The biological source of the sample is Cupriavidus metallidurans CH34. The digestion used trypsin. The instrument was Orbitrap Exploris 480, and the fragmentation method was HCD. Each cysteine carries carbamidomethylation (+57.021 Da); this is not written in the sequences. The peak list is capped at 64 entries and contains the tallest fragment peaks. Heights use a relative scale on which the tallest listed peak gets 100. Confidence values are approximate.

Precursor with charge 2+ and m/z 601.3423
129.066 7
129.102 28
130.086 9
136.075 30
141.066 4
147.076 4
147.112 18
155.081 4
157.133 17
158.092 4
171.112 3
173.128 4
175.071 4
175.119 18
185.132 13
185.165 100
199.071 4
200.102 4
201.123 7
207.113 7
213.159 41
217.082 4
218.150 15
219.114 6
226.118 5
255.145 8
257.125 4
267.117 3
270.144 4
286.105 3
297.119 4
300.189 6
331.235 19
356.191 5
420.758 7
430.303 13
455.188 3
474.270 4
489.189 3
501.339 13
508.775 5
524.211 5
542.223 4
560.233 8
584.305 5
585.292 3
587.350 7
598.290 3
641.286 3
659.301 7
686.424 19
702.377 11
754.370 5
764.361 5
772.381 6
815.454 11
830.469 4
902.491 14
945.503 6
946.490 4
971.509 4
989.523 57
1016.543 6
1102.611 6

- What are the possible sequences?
  * VLSSEGQAVLAK (prob. 0.99)

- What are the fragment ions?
  147.112 = y1 | 218.150 = y2 | 331.235 = y3 | 430.303 = y4 | 501.339 = y5 | 686.424 = y7 | 815.454 = y8 | 902.491 = y9 | 989.523 = y10 | 1102.611 = y11 | 213.159 = b2 | 300.189 = b3 | 772.381 = b8 | 129.102 = y1-H2O | 130.086 = y1-NH3 | 201.123 = y2-NH3 | 971.509 = y10-H2O | 754.370 = b8-H2O | 185.165 = a2 | 147.076 = int SS-CO | 171.112 = int AV | 175.071 = int SS | 199.071 = int SE-H2O | 200.102 = int QA | 217.082 = int SE | 257.125 = int GQA | 356.191 = int GQAV